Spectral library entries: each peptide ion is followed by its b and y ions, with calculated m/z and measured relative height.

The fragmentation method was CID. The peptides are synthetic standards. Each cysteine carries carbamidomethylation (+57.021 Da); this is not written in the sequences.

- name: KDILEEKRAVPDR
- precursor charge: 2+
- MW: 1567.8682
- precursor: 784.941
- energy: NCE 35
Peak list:
357.213 : 1 (b3)
387.199 : 7 (y3)
421.254 : 3 (y7++)
486.267 : 6 (y4)
557.304 : 6 (y5)
591.846 : 1 (b10++)
599.340 : 2 (b5)
606.838 : 1 (y10++)
663.380 : 100 (y11++)
697.886 : 3 (b12++)
720.894 : 8 (y12++)
728.383 : 5 (b6)
841.500 : 3 (y7)
856.477 : 2 (b7)
970.543 : 2 (y8)
1012.579 : 3 (b8)
1083.616 : 2 (b9)
1182.684 : 12 (b10)
1394.764 : 48 (b12)

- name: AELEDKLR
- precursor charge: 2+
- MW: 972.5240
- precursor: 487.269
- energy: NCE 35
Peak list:
175.119 : 8 (y1)
201.087 : 21 (b2)
288.203 : 47 (y2)
314.171 : 15 (b3)
330.687 : 22 (y5++)
387.229 : 38 (y6++)
416.298 : 3 (y3)
443.214 : 2 (b4)
451.751 : 2 (y7++)
531.325 : 1 (y4)
558.241 : 4 (b5)
660.367 : 100 (y5)
686.336 : 13 (b6)
773.452 : 22 (y6)
799.420 : 2 (b7)

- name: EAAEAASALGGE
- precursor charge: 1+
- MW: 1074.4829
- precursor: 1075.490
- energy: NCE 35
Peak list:
401.167 : 11 (b4)
446.225 : 10 (y5)
472.204 : 28 (b5)
533.257 : 100 (y6)
543.241 : 71 (b6)
604.294 : 59 (y7)
630.273 : 79 (b7)
675.331 : 54 (y8)
804.373 : 34 (y9)
814.394 : 2 (b9)
875.411 : 61 (y10)
928.437 : 5 (b11)

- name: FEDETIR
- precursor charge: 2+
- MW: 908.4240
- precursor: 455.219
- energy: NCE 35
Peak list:
175.119 : 2 (y1)
277.118 : 40 (b2)
288.203 : 3 (y2)
389.251 : 8 (y3)
392.145 : 7 (b3)
518.293 : 9 (y4)
521.188 : 3 (b4)
633.320 : 100 (y5)
762.363 : 9 (y6)

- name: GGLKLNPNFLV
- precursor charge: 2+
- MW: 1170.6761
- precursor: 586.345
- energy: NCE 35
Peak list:
231.170 : 12 (y2)
340.708 : 1 (b7++)
356.229 : 6 (b4)
378.239 : 2 (y3)
469.313 : 12 (b5)
471.264 : 60 (b9++)
472.782 : 12 (y8++)
492.282 : 3 (y4)
527.806 : 100 (b10++)
529.324 : 6 (y9++)
680.409 : 1 (b7)
703.377 : 9 (y6)
794.452 : 5 (b8)
816.461 : 2 (y7)
941.520 : 36 (b9)
944.556 : 2 (y8)
1054.604 : 1 (b10)

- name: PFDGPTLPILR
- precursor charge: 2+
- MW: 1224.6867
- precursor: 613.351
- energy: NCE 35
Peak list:
175.119 : 5 (y1)
245.128 : 32 (b2)
288.203 : 15 (y2)
356.739 : 1 (y6++)
360.155 : 35 (b3)
401.287 : 11 (y3)
405.266 : 3 (y7++)
417.177 : 23 (b4)
433.777 : 3 (y8++)
491.290 : 3 (y9++)
498.340 : 100 (y4)
514.230 : 6 (b5)
564.824 : 10 (y10++)
712.472 : 3 (y6)
728.361 : 17 (b7)
809.524 : 63 (y7)
825.414 : 3 (b8)
866.546 : 61 (y8)
938.498 : 3 (b9)
981.573 : 92 (y9)
1051.582 : 11 (b10)
1128.641 : 11 (y10)

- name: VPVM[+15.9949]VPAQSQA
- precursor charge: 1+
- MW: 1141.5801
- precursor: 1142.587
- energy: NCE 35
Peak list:
443.232 : 15 (b4)
542.301 : 32 (b5)
601.294 : 100 (y6)
700.362 : 19 (y7)
710.391 : 7 (b7)
838.449 : 38 (b8)
847.398 : 11 (y8)
925.481 : 13 (b9)
946.466 : 3 (y9)
1043.519 : 12 (y10)
1053.540 : 41 (b10)

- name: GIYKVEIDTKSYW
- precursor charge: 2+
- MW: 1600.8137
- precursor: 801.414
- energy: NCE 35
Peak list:
334.176 : 9 (b3)
345.695 : 4 (b6++)
368.160 : 17 (y2)
455.193 : 5 (y3)
456.727 : 1 (y7++)
459.750 : 3 (b8++)
462.271 : 13 (b4)
510.274 : 1 (b9++)
561.340 : 55 (b5)
574.322 : 4 (b10++)
583.287 : 17 (y4)
617.838 : 17 (b11++)
634.830 : 19 (y10++)
684.335 : 80 (y5)
690.382 : 100 (b6)
699.369 : 65 (b12++)
716.361 : 47 (y11++)
772.903 : 19 (y12++)
803.466 : 10 (b7)
912.446 : 39 (y7)
918.493 : 75 (b8)
1019.541 : 30 (b9)
1041.489 : 76 (y8)
1140.557 : 67 (y9)
1147.636 : 41 (b10)
1234.668 : 22 (b11)
1268.652 : 10 (y10)
1397.731 : 15 (b12)
1431.715 : 5 (y11)

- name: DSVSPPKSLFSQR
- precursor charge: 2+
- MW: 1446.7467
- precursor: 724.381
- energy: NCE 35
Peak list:
302.135 : 2 (b3)
303.178 : 1 (y2)
389.167 : 4 (b4)
390.210 : 4 (y3)
433.248 : 3 (y7++)
481.775 : 9 (y8++)
486.219 : 3 (b5)
530.301 : 100 (y9++)
537.278 : 6 (y4)
573.817 : 34 (y10++)
623.351 : 3 (y11++)
650.362 : 6 (y5)
666.867 : 30 (y12++)
711.367 : 1 (b7)
737.394 : 17 (y6)
865.489 : 4 (y7)
911.483 : 1 (b9)
962.542 : 20 (y8)
1059.595 : 40 (y9)
1146.627 : 10 (y10)

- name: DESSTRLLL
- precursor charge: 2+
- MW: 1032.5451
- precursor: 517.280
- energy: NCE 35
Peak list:
245.077 : 32 (b2)
332.109 : 5 (b3)
358.270 : 4 (y3)
395.190 : 18 (b7++)
419.141 : 2 (b4)
451.733 : 100 (b8++)
615.419 : 7 (y5)
676.290 : 7 (b6)
702.451 : 10 (y6)
789.483 : 68 (y7)
902.458 : 27 (b8)

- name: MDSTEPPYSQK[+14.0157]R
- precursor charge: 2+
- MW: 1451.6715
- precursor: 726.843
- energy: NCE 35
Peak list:
247.075 : 2 (b2)
317.230 : 1 (y2)
334.107 : 2 (b3)
396.722 : 8 (y6++)
445.288 : 42 (y3)
509.769 : 4 (y8++)
532.320 : 4 (y4)
560.293 : 2 (y9++)
564.197 : 6 (b5)
603.809 : 93 (y10++)
661.250 : 6 (b6)
695.383 : 5 (y5)
792.436 : 9 (y6)
889.489 : 100 (y7)
921.366 : 1 (b8)
1018.532 : 4 (y8)
1206.611 : 1 (y10)

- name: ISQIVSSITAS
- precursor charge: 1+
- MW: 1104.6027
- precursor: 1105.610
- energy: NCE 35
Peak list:
442.266 : 5 (b4)
541.334 : 8 (b5)
565.283 : 2 (y6)
628.366 : 5 (b6)
664.351 : 2 (y7)
715.398 : 10 (b7)
828.483 : 50 (b8)
929.530 : 25 (b9)
1000.567 : 100 (b10)

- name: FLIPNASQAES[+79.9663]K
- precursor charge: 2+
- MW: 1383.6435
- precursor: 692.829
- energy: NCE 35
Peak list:
261.160 : 31 (b2)
374.244 : 16 (b3)
400.663 : 1 (y7++)
457.684 : 17 (y8++)
506.211 : 47 (y9++)
514.191 : 4 (y4)
562.753 : 30 (y10++)
585.340 : 3 (b5)
619.295 : 2 (y11++)
642.249 : 3 (y5)
656.377 : 18 (b6)
729.281 : 4 (y6)
743.409 : 1 (b7)
800.319 : 2 (y7)
914.362 : 6 (y8)
1011.414 : 100 (y9)
1124.498 : 9 (y10)
1237.582 : 2 (y11)
1238.545 : 1 (b11)